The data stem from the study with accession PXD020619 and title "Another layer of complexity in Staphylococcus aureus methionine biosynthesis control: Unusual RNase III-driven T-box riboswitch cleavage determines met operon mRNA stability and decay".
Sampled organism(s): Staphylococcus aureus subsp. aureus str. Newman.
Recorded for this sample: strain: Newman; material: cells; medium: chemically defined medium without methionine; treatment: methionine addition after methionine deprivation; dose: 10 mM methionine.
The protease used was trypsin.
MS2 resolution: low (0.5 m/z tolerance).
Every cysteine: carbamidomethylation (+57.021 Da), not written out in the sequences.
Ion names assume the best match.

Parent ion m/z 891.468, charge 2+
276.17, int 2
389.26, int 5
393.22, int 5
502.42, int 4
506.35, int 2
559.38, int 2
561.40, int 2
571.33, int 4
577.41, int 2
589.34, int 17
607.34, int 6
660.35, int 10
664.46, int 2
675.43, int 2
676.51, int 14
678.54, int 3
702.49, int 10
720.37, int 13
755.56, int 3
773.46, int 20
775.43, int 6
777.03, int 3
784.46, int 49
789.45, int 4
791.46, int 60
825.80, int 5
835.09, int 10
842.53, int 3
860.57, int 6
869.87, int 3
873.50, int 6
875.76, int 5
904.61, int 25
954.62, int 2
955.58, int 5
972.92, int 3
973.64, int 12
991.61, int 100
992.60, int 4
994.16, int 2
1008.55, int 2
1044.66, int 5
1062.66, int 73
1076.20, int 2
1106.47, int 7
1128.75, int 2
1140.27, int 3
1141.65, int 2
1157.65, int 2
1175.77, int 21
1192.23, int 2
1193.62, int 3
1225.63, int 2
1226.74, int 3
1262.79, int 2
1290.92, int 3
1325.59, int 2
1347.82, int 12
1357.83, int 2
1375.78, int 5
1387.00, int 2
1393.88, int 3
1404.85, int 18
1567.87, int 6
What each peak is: y2 = 276.17, y3 = 389.26, y4 = 502.42, y6 = 676.51, y8 = 904.61, y9 = 991.61, y10 = 1062.66, y11 = 1175.77, y13 = 1347.82, y14 = 1404.85, y15 = 1567.87, y15++ = 784.46, y16++ = 835.09, b6 = 607.34, b7 = 720.37, b11 = 1106.47, b12 = 1193.62, b14 = 1393.88, y5-H2O = 571.33, y10-H2O = 1044.66, y11-H2O = 1157.65, b7-H2O = 702.49, b9-H2O = 860.57, b13-H2O = 1262.79, b14-H2O = 1375.78, b6-H2O or y5 = 589.34, b8-H2O or y7-H2O = 773.46, y7 or b8 = 791.46, y9-H2O or b10-H2O = 973.64, y9 isotope = 992.60
Suggested sequence: ITYGGDLASIDSSLLTR
How sure: 0.99
Could also be: none
PTMs: none
Chemical formula: C77H128N20O28
Calculated mass: 1780.9207 Da
Share of listed intensity explained: 83%
Backbone bonds with an ion: 13 of 16
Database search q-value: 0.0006
Protein: D-3-phosphoglycerate dehydrogenase (serA, A0A0H3KDB7)
Residues whose order the peaks leave open: G5-D6, I10-D11, T16-R17